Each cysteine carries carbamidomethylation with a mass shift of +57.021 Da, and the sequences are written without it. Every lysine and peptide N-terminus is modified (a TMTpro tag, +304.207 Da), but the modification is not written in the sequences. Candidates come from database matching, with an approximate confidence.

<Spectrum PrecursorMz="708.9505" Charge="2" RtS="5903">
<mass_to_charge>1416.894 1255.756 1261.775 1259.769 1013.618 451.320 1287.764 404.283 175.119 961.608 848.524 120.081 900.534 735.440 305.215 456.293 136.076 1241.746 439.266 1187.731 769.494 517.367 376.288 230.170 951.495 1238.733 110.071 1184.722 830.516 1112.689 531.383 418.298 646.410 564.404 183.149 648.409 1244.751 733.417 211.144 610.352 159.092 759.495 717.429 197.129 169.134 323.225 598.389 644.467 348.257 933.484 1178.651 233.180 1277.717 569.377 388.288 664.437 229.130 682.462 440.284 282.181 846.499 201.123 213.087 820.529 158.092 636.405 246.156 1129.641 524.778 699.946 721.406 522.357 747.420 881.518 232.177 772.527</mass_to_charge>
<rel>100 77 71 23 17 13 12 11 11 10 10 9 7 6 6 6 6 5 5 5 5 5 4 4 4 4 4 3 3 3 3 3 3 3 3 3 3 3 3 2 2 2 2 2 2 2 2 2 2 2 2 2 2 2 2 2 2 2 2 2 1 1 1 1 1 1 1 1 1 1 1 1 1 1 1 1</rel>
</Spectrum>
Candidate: VLMSLLPLAR (confidence 99%)
Modified residues: only the fixed ones
Theoretical neutral mass: 1415.8859 Da
Precursor error: +0.4 ppm
Matched intensity: 41%
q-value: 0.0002
Protein: Phospholipase (Pld2, F1LPQ4)
Location: 119-128
Taxon: Rattus norvegicus
Precursor neutral mass: 1415.886 Da
Explained peaks: 1416.894 -> prec, 1013.618 -> y9, 404.283 -> b1, 175.119 -> y1, 961.608 -> b6, 848.524 -> b5, 900.534 -> y8, 735.440 -> b4, 305.215 -> cleaved tag, 456.293 -> y4, 439.266 -> y4-NH3, 769.494 -> y7, 517.367 -> b2, 376.288 -> a1, 830.516 -> b5-H2O, 648.409 -> b3, 717.429 -> b4-H2O, 569.377 -> y5, 229.130 -> y2-NH3, 682.462 -> y6, 282.181 -> internal PLA, 820.529 -> a5, 158.092 -> y1-NH3, 246.156 -> y2, 699.946 -> prec-H2O^2

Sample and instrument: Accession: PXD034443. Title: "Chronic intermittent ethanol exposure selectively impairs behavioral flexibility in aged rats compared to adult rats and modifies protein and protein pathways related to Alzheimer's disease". The sample analysed here came from Rattus norvegicus. Conditions of this sample: material: hippocampus; time: young adult (8 weeks old at start); tmt mix: ethanol gavage and water gavage rats; fraction: 13. enzyme=trypsin. MS used: Q Exactive HF.